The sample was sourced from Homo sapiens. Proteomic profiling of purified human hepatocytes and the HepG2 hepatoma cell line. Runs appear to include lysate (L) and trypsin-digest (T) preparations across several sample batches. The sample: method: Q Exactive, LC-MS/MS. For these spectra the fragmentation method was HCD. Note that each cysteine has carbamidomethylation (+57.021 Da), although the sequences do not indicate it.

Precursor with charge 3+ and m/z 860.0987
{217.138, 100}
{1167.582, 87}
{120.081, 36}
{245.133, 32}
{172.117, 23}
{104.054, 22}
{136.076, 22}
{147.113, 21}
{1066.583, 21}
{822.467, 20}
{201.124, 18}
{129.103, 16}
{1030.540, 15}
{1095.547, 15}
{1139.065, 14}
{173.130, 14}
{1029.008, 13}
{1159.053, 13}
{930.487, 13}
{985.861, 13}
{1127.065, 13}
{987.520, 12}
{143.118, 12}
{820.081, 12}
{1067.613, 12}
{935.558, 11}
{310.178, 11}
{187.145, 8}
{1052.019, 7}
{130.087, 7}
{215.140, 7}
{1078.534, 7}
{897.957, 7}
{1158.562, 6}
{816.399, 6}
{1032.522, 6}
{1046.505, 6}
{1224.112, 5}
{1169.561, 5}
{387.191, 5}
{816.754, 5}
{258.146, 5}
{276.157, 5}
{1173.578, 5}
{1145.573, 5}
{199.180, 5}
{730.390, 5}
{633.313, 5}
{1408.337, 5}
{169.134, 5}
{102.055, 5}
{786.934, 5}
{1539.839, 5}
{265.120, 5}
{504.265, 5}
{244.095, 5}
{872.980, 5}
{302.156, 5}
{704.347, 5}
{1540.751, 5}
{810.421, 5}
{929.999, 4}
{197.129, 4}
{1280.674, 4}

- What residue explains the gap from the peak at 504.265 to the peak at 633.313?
  The match is glutamate (E): gap 129.048, residue mass 129.043.

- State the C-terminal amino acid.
  Lysine, K.

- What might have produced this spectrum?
  MLGSSEDNTALSRALSQLAEVEEK (firm, 99%)

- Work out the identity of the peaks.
  217.138 a2 | 1167.582 y22^2 | 245.133 b2 | 104.054 M immonium | 147.113 y1 | 822.467 y15^2 | 201.124 int(LS) | 129.103 y1-H2O | 1095.547 y20^2 | 1139.065 y21^2 | 173.130 int(LS-CO) | 1029.008 b20-H2O^2 | 1159.053 y22-NH3^2 | 987.520 y18^2 | 1052.019 y19^2 | 130.087 y1-NH3 | 1078.534 b21-H2O^2 | 1158.562 y22-H2O^2 | 1032.522 y9 | 1224.112 y23^2 | 387.191 y3-H2O | 258.146 y2-H2O | 276.157 y2 | 730.390 y13^2 | 633.313 y5 | 102.055 E immonium | 786.934 y14^2 | 504.265 y4 | 872.980 y16^2 | 302.156 b3 | 704.347 y6 | 929.999 y17^2

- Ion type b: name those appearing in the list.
  b2 and b3.

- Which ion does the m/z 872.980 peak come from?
  m/z 872.980 is labelled y16^2, which refers to the last 16 residues (TALSRALSQLAEVEEK), charge 2+.

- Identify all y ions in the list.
  y1, y2, y4, y5, y6, y9, y13, y14, y15, y16, y17, y18, y19, y20, y21, y22 and y23.

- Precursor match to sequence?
  We calculate m/z 860.0937, so the error is +5.8 ppm.